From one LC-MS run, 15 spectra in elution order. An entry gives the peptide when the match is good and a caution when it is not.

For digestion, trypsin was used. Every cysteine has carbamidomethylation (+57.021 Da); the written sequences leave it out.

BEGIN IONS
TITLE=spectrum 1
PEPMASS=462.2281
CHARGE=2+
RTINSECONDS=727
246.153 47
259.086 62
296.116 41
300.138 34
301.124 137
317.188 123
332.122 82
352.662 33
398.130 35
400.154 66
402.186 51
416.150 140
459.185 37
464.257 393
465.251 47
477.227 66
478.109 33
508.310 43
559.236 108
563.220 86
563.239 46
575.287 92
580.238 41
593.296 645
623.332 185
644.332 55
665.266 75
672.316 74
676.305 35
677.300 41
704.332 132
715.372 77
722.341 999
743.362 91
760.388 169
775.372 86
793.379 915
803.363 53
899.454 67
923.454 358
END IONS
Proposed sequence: YHDFLTK (99%)
Precursor error: -14.3 ppm; Intensity explained: 21%; Bonds covered: 5 of 6; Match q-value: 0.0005
Identified fragments: 508.310 [y4]; 623.332 [y5]; 760.388 [y6]; 301.124 [b2]; 416.150 [b3]; 563.220 [b4]; 676.305 [b5]; 743.362 [y6-NH3]; 923.454 [precursor]

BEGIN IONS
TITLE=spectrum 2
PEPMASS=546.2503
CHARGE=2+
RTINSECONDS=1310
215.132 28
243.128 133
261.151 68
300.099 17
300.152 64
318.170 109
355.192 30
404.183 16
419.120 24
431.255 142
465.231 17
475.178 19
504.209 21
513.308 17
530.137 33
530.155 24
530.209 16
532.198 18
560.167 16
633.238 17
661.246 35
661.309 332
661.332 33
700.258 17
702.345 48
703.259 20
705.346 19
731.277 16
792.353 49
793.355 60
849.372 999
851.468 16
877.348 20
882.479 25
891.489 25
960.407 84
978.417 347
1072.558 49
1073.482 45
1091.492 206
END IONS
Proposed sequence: IEGMDDIGGGK (50%) / IEGMDDLGGGK (50%)
Identified fragments (first sequence): 261.151 [y3]; 318.170 [y4]; 431.255 [y5]; 661.309 [y7]; 792.353 [y8]; 849.372 [y9]; 978.417 [y10]; 243.128 [b2]; 300.152 [b3]; 661.246 [b6]; 960.407 [y10-H2O]; 1091.492 [precursor]; 419.120 [internal GMDD]; 475.178 [internal MDDI]

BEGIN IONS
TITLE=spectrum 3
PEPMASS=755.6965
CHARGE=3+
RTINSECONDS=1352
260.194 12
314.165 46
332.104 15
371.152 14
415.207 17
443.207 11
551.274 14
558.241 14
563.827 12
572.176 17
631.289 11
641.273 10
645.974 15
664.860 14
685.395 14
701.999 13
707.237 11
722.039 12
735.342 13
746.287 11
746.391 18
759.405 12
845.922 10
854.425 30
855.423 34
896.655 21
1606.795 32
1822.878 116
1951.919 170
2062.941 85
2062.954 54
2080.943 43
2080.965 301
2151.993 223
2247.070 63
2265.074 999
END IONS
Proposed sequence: IAEEDTDYSDRPLDEQKIK (99%)
Precursor error: -5.8 ppm; Intensity explained: 83%; Bonds covered: 10 of 18; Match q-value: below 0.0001
Identified fragments: 260.194 [y2]; 563.827 [y9^2+]; 664.860 [y11^2+]; 746.391 [y12^2+]; 1606.795 [y13]; 854.425 [y14^2+]; 1822.878 [y15]; 1951.919 [y16]; 2080.965 [y17]; 2151.993 [y18]; 314.165 [b3]; 443.207 [b4]; 558.241 [b5]; 845.922 [y14-NH3^2+]; 2062.954 [y17-H2O]; 641.273 [b6-H2O]; 2265.074 [precursor]

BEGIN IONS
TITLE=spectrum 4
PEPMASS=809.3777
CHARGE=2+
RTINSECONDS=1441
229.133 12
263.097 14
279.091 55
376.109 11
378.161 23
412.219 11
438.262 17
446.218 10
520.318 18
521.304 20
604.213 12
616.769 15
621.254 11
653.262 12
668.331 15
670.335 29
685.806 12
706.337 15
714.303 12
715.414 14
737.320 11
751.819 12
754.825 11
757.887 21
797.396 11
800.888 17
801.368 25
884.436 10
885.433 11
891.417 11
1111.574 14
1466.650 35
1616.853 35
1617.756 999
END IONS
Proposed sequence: YDVENISEETYKK (90%)
Precursor error: -10.0 ppm; Intensity explained: 74%; Bonds covered: 6 of 12; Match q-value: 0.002
Identified fragments: 797.396 [y6]; 884.436 [y7]; 1111.574 [y9]; 670.335 [y11^2+]; 378.161 [b3]; 621.254 [b5]; 521.304 [y4-H2O]; 604.213 [b5-NH3]; 800.888 [precursor-NH3^2+]; 1617.756 [precursor]; 885.433 [y7 13C]

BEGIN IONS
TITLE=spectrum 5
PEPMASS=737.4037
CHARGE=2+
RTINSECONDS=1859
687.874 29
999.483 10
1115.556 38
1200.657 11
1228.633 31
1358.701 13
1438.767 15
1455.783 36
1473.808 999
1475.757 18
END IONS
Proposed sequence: VQNQIDRFNLVK (90%)
Precursor error: -11.6 ppm; Intensity explained: 91%; Bonds covered: 3 of 11; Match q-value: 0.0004
Identified fragments: 687.874 [y11^2+]; 1115.556 [b9]; 1228.633 [b10]; 1473.808 [precursor]

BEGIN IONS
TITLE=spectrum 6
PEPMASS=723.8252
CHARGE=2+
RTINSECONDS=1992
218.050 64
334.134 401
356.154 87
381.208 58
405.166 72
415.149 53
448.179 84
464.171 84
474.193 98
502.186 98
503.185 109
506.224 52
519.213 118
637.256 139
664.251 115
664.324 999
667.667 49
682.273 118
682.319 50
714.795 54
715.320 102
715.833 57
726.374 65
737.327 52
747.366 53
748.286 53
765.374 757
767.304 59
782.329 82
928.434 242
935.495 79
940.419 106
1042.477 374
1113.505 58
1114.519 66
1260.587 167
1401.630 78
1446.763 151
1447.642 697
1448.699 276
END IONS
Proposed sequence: ADFANYTPGEYAK (99%)
Precursor error: -7.2 ppm; Intensity explained: 57%; Bonds covered: 7 of 12; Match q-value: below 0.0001
Identified fragments: 381.208 [y3]; 664.324 [y6]; 765.374 [y7]; 928.434 [y8]; 1042.477 [y9]; 1113.505 [y10]; 1260.587 [y11]; 334.134 [b3]; 405.166 [b4]; 519.213 [b5]; 682.273 [b6]; 747.366 [y7-H2O]; 502.186 [b5-NH3]; 715.320 [precursor-NH3^2+]; 448.179 [internal DFAN]

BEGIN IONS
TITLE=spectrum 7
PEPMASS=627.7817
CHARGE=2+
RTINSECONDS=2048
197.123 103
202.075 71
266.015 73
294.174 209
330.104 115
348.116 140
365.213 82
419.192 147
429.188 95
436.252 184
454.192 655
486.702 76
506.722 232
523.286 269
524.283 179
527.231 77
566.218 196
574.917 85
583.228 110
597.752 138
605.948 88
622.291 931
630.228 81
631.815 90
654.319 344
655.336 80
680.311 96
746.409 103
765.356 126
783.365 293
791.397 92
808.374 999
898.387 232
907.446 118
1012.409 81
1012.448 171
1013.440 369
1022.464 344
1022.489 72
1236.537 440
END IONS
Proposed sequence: MTDVWTMQSR (90%)
Precursor error: -3.5 ppm; Intensity explained: 32%; Bonds covered: 4 of 9; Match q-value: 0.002
Identified fragments: 622.291 [y5]; 808.374 [y6]; 907.446 [y7]; 1022.464 [y8]; 348.116 [b3]; 330.104 [b3-H2O]

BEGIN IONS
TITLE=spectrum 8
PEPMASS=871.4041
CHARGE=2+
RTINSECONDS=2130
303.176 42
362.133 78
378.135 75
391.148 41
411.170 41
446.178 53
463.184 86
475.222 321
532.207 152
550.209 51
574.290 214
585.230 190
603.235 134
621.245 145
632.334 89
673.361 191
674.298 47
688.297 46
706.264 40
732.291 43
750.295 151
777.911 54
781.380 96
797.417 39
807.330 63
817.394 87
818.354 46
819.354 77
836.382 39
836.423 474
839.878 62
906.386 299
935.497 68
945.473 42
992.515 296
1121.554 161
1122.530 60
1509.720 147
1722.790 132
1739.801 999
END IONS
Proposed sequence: TMETSAEGVYVVGDGAR (99%)
Precursor error: -3.0 ppm; Intensity explained: 57%; Bonds covered: 12 of 16; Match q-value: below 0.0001
Identified fragments: 303.176 [y3]; 475.222 [y5]; 574.290 [y6]; 673.361 [y7]; 836.423 [y8]; 935.497 [y9]; 992.515 [y10]; 1121.554 [y11]; 1509.720 [y15]; 362.133 [b3]; 463.184 [b4]; 550.209 [b5]; 621.245 [b6]; 750.295 [b7]; 807.330 [b8]; 906.386 [b9]; 532.207 [b5-H2O]; 603.235 [b6-H2O]; 732.291 [b7-H2O]

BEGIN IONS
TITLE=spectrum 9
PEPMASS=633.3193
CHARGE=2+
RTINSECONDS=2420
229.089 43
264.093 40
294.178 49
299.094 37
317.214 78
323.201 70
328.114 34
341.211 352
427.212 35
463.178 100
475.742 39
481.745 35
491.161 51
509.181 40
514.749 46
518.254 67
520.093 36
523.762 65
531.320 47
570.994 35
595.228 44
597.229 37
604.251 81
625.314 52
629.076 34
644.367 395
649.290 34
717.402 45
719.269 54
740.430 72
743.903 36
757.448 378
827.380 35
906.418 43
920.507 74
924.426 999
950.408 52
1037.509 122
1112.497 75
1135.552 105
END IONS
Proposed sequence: ETDYLNNVIGK (90%)
Precursor error: -4.6 ppm; Intensity explained: 26%; Bonds covered: 4 of 10; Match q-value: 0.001
Identified fragments: 317.214 [y3]; 644.367 [y6]; 757.448 [y7]; 920.507 [y8]; 509.181 [b4]; 604.251 [b5-H2O]

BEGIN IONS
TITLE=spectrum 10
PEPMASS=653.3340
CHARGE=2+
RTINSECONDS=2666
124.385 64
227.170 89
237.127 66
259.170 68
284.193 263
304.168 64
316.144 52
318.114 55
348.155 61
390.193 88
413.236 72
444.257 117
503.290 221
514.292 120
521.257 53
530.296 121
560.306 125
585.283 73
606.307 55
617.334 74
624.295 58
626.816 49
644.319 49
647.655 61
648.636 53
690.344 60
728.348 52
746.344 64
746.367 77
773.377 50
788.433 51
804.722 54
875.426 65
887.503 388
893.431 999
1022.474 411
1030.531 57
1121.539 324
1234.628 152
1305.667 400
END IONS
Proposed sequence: ALVEFENLDQK (99%)
Precursor error: -6.0 ppm; Intensity explained: 62%; Bonds covered: 8 of 10; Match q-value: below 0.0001
Identified fragments: 390.193 [y3]; 503.290 [y4]; 617.334 [y5]; 746.367 [y6]; 893.431 [y7]; 1022.474 [y8]; 1121.539 [y9]; 1234.628 [y10]; 284.193 [b3]; 413.236 [b4]; 560.306 [b5]; 728.348 [y6-H2O]; 875.426 [y7-H2O]; 1305.667 [precursor]

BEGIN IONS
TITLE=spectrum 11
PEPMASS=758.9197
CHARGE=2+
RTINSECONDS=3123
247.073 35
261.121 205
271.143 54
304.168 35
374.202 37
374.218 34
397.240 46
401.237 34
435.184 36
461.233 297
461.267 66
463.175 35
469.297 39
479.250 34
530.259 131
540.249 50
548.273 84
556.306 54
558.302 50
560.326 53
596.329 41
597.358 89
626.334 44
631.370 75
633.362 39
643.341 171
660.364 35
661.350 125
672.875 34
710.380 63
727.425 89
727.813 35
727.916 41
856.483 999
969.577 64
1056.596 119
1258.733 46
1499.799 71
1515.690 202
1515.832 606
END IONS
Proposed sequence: IM(+15.99)LSSLPGAAVSQVK (90%)
Precursor error: -5.4 ppm; Intensity explained: 59%; Bonds covered: 7 of 14; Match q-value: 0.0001
Identified fragments: 461.267 [y4]; 631.370 [y6]; 856.483 [y9]; 969.577 [y10]; 261.121 [b2]; 374.218 [b3]; 461.233 [b4]; 548.273 [b5]; 661.350 [b6]; 1056.596 [b11]; 397.240 [b4-CH4SO]; 530.259 [b5-H2O]; 597.358 [b6-CH4SO]; 643.341 [b6-H2O]; 633.362 [a6]; 401.237 [internal LSSL]

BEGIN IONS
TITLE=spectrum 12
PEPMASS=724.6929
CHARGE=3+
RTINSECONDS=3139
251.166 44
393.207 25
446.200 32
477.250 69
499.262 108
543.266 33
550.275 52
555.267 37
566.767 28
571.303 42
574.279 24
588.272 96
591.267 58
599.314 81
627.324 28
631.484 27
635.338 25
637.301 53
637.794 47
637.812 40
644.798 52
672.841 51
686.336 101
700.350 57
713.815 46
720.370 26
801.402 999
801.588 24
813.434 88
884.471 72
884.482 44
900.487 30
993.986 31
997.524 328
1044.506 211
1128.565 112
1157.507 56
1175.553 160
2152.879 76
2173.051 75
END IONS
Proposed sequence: ANKADVTIACMPVPIEEASR (99%)
Precursor error: -6.7 ppm; Intensity explained: 72%; Bonds covered: 10 of 19; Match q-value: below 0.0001
Identified fragments: 591.267 [y5]; 801.402 [y7]; 900.487 [y8]; 997.524 [y9]; 499.262 [y9^2+]; 1128.565 [y10]; 644.798 [y11^2+]; 993.986 [y18^2+]; 599.314 [b6]; 700.350 [b7]; 813.434 [b8]; 884.482 [b9]; 1044.506 [b10]; 1175.553 [b11]; 588.272 [b11^2+]; 686.336 [b13^2+]; 446.200 [internal TIAC]

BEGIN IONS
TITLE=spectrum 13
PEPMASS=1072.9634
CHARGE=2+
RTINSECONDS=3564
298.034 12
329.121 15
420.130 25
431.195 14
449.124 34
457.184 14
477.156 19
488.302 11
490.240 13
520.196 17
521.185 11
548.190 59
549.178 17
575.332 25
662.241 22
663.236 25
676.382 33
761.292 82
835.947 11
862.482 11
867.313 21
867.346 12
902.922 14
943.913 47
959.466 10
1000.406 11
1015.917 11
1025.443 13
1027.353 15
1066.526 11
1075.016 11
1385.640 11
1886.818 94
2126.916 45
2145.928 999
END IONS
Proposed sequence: VCCGANVDDYEWTSEVLK (99%)
Precursor error: -3.2 ppm; Intensity explained: 16%; Bonds covered: 8 of 17; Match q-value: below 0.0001
Identified fragments: 488.302 [y4]; 575.332 [y5]; 676.382 [y6]; 420.130 [b3]; 477.156 [b4]; 548.190 [b5]; 662.241 [b6]; 761.292 [b7]; 520.196 [a5]

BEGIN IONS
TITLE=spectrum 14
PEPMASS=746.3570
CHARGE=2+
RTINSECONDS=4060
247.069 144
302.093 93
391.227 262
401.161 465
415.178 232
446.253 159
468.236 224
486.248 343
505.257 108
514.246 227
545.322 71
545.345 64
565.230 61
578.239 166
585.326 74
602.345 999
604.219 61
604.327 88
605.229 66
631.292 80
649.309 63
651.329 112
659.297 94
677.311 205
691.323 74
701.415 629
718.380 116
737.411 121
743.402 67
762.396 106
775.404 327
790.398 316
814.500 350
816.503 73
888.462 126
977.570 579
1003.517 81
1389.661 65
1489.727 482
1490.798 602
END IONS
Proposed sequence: DMIEDISTALNNR (90%)
Precursor error: -2.7 ppm; Intensity explained: 5%; Bonds covered: 3 of 12; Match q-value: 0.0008
Identified fragments: 775.404 [y7]; 1003.517 [y9]; 604.219 [b5]

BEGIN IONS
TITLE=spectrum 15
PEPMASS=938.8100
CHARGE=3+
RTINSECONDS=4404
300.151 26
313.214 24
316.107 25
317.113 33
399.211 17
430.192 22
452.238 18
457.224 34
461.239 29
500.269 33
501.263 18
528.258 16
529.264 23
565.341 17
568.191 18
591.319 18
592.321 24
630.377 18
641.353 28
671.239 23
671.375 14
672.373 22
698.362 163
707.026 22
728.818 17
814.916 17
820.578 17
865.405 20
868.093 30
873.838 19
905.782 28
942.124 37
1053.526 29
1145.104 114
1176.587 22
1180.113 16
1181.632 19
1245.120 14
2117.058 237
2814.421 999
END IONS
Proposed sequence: VLDEAGLPYEVFSNVKPNPPVECIK (90%)
Precursor error: -8.1 ppm; Intensity explained: 70%; Bonds covered: 8 of 24; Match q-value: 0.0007
Identified fragments: 1053.526 [y9]; 1181.632 [y10]; 591.319 [y10^2+]; 814.916 [y14^2+]; 2117.058 [y18]; 868.093 [y23^3+]; 905.782 [y24^3+]; 457.224 [b4]; 528.258 [b5]; 698.362 [b7]; 500.269 [a5]; 2814.421 [precursor]